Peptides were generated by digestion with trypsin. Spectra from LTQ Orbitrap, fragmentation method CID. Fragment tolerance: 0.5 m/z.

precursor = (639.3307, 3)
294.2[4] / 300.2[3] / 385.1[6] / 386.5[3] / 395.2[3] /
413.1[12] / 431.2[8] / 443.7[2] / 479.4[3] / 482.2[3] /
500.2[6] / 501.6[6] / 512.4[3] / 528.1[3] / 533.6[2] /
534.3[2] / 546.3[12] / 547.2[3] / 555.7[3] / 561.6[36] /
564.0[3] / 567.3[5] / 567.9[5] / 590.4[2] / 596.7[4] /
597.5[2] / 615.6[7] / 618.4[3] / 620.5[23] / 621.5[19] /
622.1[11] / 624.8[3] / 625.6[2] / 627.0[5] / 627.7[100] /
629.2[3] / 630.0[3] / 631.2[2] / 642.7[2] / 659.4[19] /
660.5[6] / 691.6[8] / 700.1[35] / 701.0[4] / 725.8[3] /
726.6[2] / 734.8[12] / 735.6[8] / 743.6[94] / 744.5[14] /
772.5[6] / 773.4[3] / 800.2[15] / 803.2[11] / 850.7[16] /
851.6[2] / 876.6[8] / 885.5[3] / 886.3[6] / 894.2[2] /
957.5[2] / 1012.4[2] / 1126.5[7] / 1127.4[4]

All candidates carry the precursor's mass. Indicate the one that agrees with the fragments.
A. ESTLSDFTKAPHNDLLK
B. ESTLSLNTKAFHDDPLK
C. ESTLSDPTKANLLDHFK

Selected: C, ESTLSDPTKANLLDHFK.

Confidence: high, 99%
Marked peaks: 743.6 [y13^2 or b14^2] | 700.1 [y12^2] | 620.5 [b12-18^2] | 659.4 [y5] | 850.7 [y15^2] | 800.2 [y14^2] | 413.1 [b4-18 or y3-18] | 546.3 [y4] | 803.2 [b15-18^2] | 876.6 [b16-18^2] | 660.5 [y5 M+1] | 500.2 [b5-18] | 772.5 [y6] | 294.2 [y2] | 547.2 [y4 M+1] | 479.4 [y8^2] | 773.4 [y6 M+1] | 957.5 [y8]